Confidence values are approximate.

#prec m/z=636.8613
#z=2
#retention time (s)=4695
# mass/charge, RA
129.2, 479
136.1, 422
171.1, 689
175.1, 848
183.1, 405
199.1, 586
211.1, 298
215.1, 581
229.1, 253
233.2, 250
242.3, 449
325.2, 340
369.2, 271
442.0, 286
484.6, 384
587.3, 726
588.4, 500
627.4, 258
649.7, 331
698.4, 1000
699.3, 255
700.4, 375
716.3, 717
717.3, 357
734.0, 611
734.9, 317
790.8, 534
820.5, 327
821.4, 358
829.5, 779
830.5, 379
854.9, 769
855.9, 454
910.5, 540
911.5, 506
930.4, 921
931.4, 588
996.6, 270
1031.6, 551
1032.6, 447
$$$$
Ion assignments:
b2 129.2
y1 175.1
b3 242.3
b4-H2O 325.2
y5 587.3
y6 716.3
y6 iso1 717.3
y7 829.5
y7 iso1 830.5
y8 930.4
y8 iso1 931.4
y9 1031.6
y9 iso1 1032.6
Leading candidate: GALTTIEGILER, 99%
Modified residues: none; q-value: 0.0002; From protein: Zinc finger protein ZPR1 (zpr1.L, B1H1S5)

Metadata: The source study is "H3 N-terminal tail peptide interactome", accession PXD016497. In terms of species, the sample is from Xenopus laevis. The sample: material: egg extract; extract: biotinylated H3.3 N-terminal tail peptide pull-down, streptavidin beads. The proteins were cleaved with trypsin. The fragmentation method was HCD, and the measurements were made on Orbitrap Fusion. Fragment masses are of low resolution, good to about 0.5 m/z.